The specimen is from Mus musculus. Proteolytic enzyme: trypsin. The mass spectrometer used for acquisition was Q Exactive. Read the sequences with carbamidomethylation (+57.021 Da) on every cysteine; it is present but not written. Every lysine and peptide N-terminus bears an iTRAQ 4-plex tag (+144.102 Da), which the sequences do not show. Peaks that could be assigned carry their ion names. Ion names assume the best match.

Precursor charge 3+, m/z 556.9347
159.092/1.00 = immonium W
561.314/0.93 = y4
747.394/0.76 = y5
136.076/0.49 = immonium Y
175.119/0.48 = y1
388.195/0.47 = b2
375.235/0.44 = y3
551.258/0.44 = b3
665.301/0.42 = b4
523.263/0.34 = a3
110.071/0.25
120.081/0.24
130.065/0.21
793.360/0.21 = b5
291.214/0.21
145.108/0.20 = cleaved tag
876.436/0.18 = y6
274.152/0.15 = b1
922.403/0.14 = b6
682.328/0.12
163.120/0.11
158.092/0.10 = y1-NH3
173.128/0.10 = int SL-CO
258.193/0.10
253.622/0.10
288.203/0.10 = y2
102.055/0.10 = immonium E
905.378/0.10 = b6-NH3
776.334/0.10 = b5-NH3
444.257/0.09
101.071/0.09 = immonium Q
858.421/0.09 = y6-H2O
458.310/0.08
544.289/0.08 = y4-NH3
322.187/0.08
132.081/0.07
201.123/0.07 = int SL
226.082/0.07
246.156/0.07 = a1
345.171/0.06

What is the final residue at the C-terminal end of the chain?
R (arginine).

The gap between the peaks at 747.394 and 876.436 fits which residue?
The distance between the peaks is 129.042, which fits the residue mass of glutamate (E), 129.043.

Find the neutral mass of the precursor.
The m/z less the proton mass (1.00728), all multiplied by 3, is 1667.782 Da.

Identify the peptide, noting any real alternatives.
ENYNQEWWSLR
How sure: very strong, 99%
Alternative assignments: none in contention

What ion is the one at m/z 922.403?
m/z 922.403, ion b6, the first 6 residues (ENYNQE), charge 1+.

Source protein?
Angiotensin-converting enzyme (Ace, P09470), residues 1089 to 1099.